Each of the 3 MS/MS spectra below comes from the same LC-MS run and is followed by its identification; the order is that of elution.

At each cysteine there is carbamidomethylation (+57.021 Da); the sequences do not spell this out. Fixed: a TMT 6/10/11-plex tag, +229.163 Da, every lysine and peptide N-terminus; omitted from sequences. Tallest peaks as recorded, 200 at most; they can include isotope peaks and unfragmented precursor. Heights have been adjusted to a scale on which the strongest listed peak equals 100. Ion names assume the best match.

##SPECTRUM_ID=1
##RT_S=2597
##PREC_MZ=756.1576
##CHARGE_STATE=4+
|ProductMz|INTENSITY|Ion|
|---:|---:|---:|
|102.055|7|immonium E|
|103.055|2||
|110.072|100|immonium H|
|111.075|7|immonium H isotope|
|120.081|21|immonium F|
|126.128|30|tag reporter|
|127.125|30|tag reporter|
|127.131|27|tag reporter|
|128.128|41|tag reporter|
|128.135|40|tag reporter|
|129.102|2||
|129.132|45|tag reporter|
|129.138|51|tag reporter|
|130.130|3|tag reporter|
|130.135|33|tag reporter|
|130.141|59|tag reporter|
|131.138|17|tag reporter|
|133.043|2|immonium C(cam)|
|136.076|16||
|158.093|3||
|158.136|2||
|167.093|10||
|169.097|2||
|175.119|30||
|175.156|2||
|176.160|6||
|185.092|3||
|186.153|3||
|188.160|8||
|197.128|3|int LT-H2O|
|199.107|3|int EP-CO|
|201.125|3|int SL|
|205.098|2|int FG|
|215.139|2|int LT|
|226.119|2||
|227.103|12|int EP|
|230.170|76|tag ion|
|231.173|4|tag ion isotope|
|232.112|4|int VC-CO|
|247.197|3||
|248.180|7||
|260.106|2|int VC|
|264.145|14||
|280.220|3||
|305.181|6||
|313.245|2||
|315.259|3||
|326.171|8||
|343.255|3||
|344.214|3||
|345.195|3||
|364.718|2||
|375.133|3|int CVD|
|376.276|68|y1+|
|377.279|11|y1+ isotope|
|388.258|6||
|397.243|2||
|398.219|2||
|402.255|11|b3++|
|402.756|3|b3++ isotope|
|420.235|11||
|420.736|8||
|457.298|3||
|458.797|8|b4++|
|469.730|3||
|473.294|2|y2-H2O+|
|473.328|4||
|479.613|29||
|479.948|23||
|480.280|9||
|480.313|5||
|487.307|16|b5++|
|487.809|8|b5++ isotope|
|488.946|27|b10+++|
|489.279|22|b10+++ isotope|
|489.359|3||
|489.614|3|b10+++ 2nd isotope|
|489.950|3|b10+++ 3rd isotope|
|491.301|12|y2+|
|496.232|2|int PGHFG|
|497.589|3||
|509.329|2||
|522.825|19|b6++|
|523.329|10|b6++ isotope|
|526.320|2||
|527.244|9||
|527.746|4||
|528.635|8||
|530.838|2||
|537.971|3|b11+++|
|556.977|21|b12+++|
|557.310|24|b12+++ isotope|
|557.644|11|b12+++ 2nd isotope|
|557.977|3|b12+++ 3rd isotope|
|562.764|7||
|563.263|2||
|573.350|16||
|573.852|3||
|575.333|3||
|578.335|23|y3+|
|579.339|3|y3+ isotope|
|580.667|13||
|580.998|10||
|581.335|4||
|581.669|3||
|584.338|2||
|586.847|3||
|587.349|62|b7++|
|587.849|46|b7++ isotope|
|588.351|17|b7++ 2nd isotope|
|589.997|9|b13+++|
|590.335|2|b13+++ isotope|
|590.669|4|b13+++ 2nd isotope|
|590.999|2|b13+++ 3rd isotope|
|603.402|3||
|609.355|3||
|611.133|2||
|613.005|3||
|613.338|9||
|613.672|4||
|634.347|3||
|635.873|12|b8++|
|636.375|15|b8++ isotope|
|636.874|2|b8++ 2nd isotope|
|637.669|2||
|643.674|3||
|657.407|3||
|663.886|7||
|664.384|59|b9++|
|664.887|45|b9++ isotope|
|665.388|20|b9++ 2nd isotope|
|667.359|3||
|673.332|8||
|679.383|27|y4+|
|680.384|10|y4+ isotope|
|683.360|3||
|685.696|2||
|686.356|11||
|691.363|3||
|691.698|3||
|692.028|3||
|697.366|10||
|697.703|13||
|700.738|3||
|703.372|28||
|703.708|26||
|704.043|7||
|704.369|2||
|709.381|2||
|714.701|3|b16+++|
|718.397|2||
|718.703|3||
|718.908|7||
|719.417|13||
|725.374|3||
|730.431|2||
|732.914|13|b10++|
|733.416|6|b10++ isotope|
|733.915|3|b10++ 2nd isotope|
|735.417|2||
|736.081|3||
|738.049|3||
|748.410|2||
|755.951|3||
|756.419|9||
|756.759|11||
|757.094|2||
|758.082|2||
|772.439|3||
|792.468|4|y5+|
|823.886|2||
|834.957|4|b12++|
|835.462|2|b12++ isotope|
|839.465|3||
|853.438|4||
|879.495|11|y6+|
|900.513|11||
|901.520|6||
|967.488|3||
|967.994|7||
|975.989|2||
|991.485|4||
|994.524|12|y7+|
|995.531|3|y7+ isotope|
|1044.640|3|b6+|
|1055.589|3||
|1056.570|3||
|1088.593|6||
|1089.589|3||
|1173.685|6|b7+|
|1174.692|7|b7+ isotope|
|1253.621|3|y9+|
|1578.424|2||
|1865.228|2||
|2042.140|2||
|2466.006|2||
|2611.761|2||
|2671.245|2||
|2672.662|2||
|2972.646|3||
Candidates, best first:
1. KSELGAEPGHFGVCVDSLTSDK with an M+1 precursor | 0.99

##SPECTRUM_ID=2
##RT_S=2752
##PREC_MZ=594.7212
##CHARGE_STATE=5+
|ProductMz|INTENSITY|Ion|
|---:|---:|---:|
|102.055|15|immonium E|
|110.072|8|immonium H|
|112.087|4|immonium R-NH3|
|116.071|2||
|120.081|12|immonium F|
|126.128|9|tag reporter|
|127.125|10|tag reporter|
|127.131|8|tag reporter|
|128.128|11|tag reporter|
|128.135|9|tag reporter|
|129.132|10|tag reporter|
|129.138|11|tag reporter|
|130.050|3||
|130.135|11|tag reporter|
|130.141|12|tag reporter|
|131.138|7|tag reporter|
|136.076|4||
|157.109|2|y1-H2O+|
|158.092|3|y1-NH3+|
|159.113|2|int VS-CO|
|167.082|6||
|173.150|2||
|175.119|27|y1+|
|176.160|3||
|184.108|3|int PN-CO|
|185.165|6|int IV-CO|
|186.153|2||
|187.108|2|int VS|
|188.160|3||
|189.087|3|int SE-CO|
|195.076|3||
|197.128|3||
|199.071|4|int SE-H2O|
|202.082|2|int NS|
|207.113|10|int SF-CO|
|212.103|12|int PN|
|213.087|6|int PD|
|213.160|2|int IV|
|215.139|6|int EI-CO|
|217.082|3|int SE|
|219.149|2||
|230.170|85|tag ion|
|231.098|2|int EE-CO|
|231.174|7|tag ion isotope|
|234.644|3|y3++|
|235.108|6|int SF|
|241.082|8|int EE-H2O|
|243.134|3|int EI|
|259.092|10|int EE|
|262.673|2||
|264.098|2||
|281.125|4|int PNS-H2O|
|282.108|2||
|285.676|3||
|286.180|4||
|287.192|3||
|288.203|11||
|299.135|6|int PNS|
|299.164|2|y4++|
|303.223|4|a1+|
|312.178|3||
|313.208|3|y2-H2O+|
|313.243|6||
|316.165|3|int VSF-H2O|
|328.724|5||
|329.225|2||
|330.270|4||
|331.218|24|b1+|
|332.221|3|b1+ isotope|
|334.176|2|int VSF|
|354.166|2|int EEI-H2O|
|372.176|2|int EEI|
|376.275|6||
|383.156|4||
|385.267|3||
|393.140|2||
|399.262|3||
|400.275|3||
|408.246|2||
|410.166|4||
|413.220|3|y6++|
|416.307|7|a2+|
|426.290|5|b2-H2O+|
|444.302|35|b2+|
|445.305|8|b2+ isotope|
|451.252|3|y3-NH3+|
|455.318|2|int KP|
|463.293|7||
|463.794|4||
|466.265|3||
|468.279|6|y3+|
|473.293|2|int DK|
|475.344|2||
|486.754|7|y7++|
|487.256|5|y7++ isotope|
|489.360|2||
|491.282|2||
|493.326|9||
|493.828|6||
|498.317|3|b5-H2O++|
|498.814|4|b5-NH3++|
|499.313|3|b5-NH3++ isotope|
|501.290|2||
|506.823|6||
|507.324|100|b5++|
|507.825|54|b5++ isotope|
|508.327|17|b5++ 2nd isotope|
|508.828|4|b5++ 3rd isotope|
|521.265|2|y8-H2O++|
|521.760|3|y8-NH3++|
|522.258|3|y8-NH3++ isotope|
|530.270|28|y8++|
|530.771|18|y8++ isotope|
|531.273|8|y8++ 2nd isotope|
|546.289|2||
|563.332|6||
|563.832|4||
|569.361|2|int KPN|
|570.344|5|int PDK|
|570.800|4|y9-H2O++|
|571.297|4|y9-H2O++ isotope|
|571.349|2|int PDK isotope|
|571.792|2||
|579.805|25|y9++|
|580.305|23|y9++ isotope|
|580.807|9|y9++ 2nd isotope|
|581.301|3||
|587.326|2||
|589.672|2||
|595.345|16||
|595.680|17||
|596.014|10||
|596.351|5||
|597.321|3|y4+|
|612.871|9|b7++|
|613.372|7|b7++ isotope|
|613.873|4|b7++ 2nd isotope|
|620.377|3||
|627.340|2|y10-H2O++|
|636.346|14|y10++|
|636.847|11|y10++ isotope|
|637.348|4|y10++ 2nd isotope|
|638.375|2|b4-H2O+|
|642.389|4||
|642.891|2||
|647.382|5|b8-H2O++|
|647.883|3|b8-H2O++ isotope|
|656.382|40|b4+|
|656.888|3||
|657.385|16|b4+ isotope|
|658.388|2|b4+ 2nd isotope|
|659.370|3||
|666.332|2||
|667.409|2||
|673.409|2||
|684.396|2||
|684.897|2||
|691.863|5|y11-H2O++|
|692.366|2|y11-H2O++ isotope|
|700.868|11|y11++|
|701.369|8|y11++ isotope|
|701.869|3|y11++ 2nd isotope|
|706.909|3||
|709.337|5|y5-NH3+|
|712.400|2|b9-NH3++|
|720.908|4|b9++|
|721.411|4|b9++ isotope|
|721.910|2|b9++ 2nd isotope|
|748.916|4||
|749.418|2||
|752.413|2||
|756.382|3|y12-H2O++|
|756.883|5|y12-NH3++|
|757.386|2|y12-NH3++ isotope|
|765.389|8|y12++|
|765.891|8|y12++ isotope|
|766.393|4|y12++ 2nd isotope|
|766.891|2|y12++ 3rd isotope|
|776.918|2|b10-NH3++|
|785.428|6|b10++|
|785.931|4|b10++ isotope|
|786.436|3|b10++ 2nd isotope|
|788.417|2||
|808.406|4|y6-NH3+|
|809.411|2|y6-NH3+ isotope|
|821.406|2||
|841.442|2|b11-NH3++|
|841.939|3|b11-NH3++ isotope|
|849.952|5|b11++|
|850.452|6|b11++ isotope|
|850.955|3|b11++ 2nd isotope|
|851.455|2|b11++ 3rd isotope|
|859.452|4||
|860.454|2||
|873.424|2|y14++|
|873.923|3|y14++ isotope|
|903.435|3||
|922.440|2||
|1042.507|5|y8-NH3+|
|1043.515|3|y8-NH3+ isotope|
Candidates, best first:
1. TIPDKPNSEEEIVSFVEEHRR | 0.90
2. TIPDKPNSEEEIVSFVEERHR | 0.10
Two adjacent residues could be the other way round.

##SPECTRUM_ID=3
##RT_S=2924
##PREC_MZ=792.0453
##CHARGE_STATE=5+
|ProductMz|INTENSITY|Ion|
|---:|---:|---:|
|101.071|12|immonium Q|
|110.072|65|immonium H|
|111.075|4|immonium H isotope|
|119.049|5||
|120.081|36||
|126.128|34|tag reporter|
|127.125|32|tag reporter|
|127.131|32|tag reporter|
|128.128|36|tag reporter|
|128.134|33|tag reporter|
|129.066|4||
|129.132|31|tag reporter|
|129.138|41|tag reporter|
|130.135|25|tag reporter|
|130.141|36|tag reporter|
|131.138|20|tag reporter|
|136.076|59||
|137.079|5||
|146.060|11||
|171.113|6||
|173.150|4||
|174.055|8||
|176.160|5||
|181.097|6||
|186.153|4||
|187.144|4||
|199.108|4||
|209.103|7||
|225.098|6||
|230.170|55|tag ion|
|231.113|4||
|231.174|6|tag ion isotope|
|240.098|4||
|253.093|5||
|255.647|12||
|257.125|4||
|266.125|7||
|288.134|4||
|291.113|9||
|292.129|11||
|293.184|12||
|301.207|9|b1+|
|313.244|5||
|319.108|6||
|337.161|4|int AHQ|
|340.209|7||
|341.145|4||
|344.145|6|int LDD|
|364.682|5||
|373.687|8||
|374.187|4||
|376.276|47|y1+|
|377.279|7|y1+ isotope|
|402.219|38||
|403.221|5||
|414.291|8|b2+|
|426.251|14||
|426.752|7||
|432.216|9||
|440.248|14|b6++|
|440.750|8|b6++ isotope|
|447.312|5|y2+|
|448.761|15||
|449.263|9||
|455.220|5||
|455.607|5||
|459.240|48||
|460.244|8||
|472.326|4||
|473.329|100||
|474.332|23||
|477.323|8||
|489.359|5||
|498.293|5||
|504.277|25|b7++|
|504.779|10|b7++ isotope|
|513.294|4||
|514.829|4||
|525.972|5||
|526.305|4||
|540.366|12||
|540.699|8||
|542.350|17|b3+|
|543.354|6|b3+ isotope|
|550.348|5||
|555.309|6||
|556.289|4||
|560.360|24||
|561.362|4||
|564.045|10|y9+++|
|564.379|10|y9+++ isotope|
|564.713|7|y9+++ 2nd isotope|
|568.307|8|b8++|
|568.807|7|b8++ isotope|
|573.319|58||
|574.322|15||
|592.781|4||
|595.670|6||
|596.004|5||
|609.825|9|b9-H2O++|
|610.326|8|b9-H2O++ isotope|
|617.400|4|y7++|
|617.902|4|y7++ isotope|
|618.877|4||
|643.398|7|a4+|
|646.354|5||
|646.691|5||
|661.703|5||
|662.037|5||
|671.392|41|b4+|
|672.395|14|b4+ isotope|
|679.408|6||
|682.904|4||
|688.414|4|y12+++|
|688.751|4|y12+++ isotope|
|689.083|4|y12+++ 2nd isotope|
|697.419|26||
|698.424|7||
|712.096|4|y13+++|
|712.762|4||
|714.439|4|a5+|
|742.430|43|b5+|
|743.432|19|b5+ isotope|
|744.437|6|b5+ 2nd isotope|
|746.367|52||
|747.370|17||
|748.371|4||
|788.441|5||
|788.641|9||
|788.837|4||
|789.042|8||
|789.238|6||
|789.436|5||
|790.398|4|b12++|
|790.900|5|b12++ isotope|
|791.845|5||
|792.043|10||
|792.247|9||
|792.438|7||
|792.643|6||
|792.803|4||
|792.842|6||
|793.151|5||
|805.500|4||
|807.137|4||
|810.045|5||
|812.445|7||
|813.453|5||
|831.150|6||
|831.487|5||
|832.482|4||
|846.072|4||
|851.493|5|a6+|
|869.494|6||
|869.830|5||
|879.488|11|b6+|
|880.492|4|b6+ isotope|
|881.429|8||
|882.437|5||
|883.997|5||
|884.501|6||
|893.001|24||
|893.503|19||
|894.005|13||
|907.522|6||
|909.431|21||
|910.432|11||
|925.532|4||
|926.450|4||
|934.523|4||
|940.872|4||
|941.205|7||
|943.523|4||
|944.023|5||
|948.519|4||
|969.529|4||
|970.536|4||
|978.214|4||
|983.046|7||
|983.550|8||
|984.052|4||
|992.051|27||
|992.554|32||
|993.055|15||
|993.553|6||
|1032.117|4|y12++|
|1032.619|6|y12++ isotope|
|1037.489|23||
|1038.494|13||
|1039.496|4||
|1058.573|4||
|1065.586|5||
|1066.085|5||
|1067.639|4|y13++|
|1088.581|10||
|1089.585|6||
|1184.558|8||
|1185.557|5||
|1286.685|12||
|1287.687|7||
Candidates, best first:
1. ALQEAHQQTLDDLQAEEDKVNTLTKAK with an M+2 precursor | 0.90

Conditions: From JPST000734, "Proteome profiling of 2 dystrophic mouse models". Sample species: Mus musculus. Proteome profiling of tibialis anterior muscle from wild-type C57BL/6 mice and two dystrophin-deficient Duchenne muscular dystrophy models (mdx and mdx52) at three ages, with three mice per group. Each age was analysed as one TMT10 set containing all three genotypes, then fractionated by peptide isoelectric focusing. Recorded for this sample: strain: C57BL/6 background; material: tibialis anterior muscle; health: mixed: healthy and Duchenne muscular dystrophy models; multiplexed genotypes: wild type, mdx, mdx52 (3 mice each); fraction: IEF fraction 64. The proteins had been digested by trypsin. Precursors were fragmented using HCD; instrument: Q Exactive.